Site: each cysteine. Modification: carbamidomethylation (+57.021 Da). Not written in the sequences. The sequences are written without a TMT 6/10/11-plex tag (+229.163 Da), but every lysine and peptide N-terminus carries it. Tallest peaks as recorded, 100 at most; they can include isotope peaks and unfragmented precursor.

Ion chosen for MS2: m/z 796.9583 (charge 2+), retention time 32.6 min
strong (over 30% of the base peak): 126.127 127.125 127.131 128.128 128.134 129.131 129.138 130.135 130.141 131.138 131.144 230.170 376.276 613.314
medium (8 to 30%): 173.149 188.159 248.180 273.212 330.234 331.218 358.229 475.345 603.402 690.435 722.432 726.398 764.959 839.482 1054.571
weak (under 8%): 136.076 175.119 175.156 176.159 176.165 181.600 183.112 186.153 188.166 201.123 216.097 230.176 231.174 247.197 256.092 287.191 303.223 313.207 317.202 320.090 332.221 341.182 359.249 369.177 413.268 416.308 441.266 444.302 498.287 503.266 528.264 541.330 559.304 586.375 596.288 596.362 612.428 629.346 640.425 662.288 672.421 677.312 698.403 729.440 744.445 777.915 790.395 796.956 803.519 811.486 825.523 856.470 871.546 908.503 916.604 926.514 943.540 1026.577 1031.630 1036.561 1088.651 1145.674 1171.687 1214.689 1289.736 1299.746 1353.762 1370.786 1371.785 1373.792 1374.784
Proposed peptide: QM[Oxidation]GDILSQVK (0.99)
Molecular formula: C63[13C]8H123N15[15N]2O21S
Calculated mass: 1591.9009 Da
Precursor error: +0.7 ppm
Explained intensity: 81%
Bond coverage: 9 of 9
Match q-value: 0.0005
Precursor neutral mass: 1591.902 Da
Residues whose order the peaks leave open: none
Matched peaks: reporter ion 126.13, reporter ion 127.13, reporter ion 127.13, reporter ion 128.13, reporter ion 128.13, reporter ion 129.13, reporter ion 129.14, reporter ion 130.14, reporter ion 130.14, reporter ion 131.14, reporter ion 131.14, whole tag 230.17, whole tag M+1 231.17, int(M[Oxidation]GD) 320.09, a1 330.23, b1 358.23, y1-NH3 359.25, y1 376.28, b2-CH4SO 441.27, y2 475.35, b3-CH4SO 498.29, y3-NH3 586.38, y3 603.40, b4-CH4SO 613.31, y4-H2O 672.42, b4 677.31, y4 690.44, b5-CH4SO 726.40, precursor-CH4SO^2+ 764.96, b5 790.40, precursor^2+ 796.96, y5 803.52, b6-CH4SO 839.48, y6 916.60, b7-CH4SO 926.51, y7 1031.63, b8-CH4SO 1054.57, y8 1088.65, y9-CH4SO 1171.69

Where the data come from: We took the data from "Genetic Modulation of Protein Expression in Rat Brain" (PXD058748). The sample was taken from Rattus norvegicus. The sample: material: whole brain. Proteins were cut into peptides with trypsin. The fragmentation method was HCD, and the measurements were made on Orbitrap Fusion.